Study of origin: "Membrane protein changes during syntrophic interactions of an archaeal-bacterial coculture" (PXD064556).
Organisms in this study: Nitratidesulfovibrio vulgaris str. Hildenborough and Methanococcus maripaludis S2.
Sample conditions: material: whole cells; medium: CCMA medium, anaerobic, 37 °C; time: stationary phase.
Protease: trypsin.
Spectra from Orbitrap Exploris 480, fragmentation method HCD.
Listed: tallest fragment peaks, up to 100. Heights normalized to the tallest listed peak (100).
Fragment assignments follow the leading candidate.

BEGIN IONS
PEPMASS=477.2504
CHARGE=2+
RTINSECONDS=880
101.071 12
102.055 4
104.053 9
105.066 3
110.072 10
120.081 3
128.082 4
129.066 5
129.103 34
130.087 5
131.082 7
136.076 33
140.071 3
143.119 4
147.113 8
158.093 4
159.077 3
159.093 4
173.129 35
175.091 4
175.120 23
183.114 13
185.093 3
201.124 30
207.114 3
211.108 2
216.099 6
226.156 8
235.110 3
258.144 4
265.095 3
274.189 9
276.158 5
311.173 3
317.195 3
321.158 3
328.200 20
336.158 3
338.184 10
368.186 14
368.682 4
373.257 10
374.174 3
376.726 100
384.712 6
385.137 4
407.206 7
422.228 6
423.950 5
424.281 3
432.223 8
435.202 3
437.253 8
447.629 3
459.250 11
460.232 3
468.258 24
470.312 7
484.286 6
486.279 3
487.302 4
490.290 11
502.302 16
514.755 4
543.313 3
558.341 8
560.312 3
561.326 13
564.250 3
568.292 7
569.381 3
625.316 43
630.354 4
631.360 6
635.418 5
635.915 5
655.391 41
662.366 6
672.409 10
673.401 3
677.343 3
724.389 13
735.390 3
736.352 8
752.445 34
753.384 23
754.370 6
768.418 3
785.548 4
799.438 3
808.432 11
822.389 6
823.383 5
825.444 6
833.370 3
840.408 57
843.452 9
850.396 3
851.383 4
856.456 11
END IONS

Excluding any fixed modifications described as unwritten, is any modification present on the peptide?
Nope.

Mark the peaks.
101.071 -> immonium Q; 104.053 -> immonium M; 136.076 -> immonium Y; 158.093 -> y1-17; 173.129 -> a2; 175.120 -> y1; 183.114 -> b2-18; 201.124 -> b2; 311.173 -> b3-18; 321.158 -> y2-17; 338.184 -> y2; 437.253 -> y3; 568.292 -> y4; 625.316 -> y5; 736.352 -> y6-17; 822.389 -> y7-18; 823.383 -> y7-17; 840.408 -> y7

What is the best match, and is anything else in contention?
ISQGMVYR (99%)

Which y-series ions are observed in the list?
y1, y2, y3, y4, y5 and y7.

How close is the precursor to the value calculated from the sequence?
The calculated value is m/z 477.2473, and the resulting error is +6.5 ppm.

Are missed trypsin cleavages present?
There are none.

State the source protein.
Organic solvent tolerance protein, putative (DVU_0954, Q72DH5, Nitratidesulfovibrio vulgaris), residues 357 to 364.